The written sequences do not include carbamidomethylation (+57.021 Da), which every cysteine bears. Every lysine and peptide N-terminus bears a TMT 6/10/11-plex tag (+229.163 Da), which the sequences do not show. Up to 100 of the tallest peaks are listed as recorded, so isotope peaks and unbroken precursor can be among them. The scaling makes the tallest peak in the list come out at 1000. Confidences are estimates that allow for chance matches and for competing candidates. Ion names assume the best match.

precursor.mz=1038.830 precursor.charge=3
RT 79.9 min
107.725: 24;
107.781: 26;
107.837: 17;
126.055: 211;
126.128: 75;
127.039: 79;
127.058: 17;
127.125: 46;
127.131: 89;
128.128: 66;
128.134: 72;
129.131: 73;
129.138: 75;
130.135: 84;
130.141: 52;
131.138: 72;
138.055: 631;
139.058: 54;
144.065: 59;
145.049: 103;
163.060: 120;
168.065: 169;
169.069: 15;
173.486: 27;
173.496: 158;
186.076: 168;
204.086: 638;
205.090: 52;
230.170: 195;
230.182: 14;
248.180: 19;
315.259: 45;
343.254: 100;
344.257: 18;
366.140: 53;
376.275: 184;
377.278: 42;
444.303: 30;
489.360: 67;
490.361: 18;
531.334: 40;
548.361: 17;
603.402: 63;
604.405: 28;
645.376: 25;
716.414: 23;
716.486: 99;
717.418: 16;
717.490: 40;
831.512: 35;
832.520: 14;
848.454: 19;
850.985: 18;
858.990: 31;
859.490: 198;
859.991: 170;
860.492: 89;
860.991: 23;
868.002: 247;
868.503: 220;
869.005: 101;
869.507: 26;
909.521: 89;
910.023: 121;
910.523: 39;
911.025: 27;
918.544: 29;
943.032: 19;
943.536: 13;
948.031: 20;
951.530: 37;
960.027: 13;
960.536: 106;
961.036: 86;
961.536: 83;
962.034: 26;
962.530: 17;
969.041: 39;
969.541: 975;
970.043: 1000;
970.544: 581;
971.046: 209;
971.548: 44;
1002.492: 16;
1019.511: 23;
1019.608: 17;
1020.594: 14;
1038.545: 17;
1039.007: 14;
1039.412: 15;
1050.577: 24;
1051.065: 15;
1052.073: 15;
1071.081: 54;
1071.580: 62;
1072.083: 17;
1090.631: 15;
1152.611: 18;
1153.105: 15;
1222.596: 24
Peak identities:
376.275 y_1
489.360 y_2
603.402 y_3
716.486 y_4
831.512 y_5
918.544 y_6
1090.631 y_8
343.254 b_1
444.303 b_2
531.334 b_3
645.376 b_4
716.414 b_5
1019.511 b_8
1002.492 b_8-NH3
315.259 a_1
138.055 HexNAc fragment
144.065 HexNAc fragment
168.065 HexNAc-2H2O
186.076 HexNAc-H2O
204.086 HexNAc
366.140 HexHexNAc
868.002 Y0²⁺
969.541 Y1²⁺
1071.081 Y2²⁺
230.170 tag ion
126.128 tag reporter
127.125 tag reporter
127.131 tag reporter
128.128 tag reporter
128.134 tag reporter
129.131 tag reporter
129.138 tag reporter
130.135 tag reporter
130.141 tag reporter
131.138 tag reporter
139.058 HexNAc fragment isotope
169.069 HexNAc-2H2O isotope
205.090 HexNAc isotope
344.257 b_1 isotope
377.278 y_1 isotope
490.361 y_2 isotope
604.405 y_3 isotope
717.418 b_5 isotope
717.490 y_4 isotope
832.520 y_5 isotope
868.503 Y0²⁺ isotope
869.005 Y0²⁺ 2nd isotope
869.507 Y0²⁺ 3rd isotope
970.043 Y1²⁺ isotope
970.544 Y1²⁺ 2nd isotope
971.046 Y1²⁺ 3rd isotope
1071.580 Y2²⁺ isotope
1072.083 Y2²⁺ 2nd isotope
Matches: {"ITSN[Glycan:HexNAc2Hex6]ATSDLNIK as its M+1 isotope": "high"}
PTMs: an N-glycan of composition HexNAc2Hex6 on N4 | Elemental formula: C121[13C]8H219N19[15N]2O65 | Intensity explained: 75% | Precursor neutral mass: 3113.468 Da (M+1 peak)

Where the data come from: Organism: Sus scrofa domesticus. Sample details: strain: Large White; material: myocardial tissue. The protein sample was treated with trypsin for digestion. Data were collected with HCD fragmentation on Orbitrap Fusion.